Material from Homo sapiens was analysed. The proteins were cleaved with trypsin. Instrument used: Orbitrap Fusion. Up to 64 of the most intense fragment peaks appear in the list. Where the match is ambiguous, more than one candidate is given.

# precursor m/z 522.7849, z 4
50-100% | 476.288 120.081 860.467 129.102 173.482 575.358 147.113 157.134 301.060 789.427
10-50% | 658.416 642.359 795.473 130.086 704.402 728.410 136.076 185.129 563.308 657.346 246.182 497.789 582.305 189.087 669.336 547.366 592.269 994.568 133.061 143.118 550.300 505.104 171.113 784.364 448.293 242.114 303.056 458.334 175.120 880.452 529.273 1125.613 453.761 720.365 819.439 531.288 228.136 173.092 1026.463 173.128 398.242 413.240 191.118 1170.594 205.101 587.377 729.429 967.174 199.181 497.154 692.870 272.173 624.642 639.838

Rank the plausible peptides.
KIYAVEASTMAQHAEVLVK
Conf.: 99%

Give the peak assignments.
mz,ion
129.10,y1-H2O
130.09,y1-NH3
136.08,imm. Y
147.11,y1
246.18,y2
398.24,y7^2
413.24,internal AEVL
448.29,a4
453.76,y8-NH3^2
458.33,y4
476.29,b4
497.79,y9^2
563.31,y10^2
575.36,b5
587.38,y5
657.35,y12^2
658.42,y6
692.87,y13^2
704.40,b6
795.47,y7
994.57,y9
1125.61,y10

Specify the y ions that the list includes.
y1, y2, y4, y5, y6, y7, y9, y10, y12 and y13.

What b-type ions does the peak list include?
b4, b5 and b6.

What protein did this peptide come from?
Histone-arginine methyltransferase CARM1 (CARM1, Q86X55), residues 209 to 227.

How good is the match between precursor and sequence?
That is an error of +0.9 ppm, since the calculated m/z is 522.7844.